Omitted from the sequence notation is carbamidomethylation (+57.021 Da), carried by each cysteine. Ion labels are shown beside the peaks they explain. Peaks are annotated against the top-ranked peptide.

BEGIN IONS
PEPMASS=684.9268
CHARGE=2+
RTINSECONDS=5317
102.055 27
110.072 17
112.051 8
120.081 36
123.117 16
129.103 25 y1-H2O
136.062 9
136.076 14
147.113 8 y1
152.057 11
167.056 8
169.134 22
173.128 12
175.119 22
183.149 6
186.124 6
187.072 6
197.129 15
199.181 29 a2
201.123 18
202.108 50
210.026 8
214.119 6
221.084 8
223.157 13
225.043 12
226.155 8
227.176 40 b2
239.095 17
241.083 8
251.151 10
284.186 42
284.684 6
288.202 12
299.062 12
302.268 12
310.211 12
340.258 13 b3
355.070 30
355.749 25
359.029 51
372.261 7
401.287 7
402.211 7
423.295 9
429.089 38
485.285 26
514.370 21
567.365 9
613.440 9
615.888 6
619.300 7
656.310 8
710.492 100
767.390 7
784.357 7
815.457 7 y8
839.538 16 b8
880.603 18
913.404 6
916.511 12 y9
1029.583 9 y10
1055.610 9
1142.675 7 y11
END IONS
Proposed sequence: LLLLTDVAGVLNK, high, 90%
Elemental formula: C63H113N15O18
Precursor mass error: +0.2 ppm
Share of listed intensity explained: 16%
Backbone bonds with an ion: 6 of 12
Species: Ectocarpus siliculosus
Measured neutral mass: 1367.839 Da
Residues the ladder does not order: D6-A8, G9-N12
Looks chimeric with: AGGGGGDALGAEEEGLPVLLLR (3+), giving 175.119 = y1 | 288.202 = y2 | 401.287 = y3 | 514.370 = y4 | 613.440 = y5 | 710.492 = y6 | 784.357 = b11 | 880.603 = y8 | 913.404 = b12

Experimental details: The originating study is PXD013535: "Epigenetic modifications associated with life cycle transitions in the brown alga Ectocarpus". Sample species: Ectocarpus siliculosus. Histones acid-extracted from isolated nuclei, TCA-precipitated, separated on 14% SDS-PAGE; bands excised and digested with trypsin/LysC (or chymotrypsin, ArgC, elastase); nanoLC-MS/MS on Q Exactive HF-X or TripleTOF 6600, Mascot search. The sample: strain: Ec32; material: histones from isolated nuclei; extract: acid-extracted histones, SDS-PAGE gel band, protease digest. The protease here was trypsin. Peptides were fragmented with HCD and the spectra were recorded on Q Exactive HF-X.